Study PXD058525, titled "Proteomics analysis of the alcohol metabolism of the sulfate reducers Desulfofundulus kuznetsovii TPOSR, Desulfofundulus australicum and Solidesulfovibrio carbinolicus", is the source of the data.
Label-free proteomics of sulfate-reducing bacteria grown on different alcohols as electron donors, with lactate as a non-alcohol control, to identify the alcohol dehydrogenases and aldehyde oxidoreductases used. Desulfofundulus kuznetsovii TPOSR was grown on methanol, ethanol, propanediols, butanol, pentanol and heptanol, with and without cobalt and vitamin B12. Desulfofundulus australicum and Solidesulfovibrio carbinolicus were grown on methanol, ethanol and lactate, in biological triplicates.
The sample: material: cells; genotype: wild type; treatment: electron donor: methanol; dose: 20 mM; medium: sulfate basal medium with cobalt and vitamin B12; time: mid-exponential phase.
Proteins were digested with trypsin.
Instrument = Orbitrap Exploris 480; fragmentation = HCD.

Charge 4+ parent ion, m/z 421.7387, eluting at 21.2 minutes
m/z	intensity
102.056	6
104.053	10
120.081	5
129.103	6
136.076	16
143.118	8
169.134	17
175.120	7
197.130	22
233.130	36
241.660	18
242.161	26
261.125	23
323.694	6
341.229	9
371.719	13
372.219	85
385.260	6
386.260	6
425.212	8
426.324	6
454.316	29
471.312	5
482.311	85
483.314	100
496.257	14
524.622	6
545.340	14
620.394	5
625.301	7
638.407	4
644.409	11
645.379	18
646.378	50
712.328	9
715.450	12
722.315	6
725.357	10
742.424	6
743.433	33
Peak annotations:
y(4) 545.340
y(5) 644.409
y(6) 715.450
y(1)-H2O 129.103
a(2) 143.118
imm E 102.056
imm M 104.053
Hits:
1) LGRVPEADMAVIREK [toss-up, 60%]
2) other [toss-up, 40%]
Observed mass: 1682.926 Da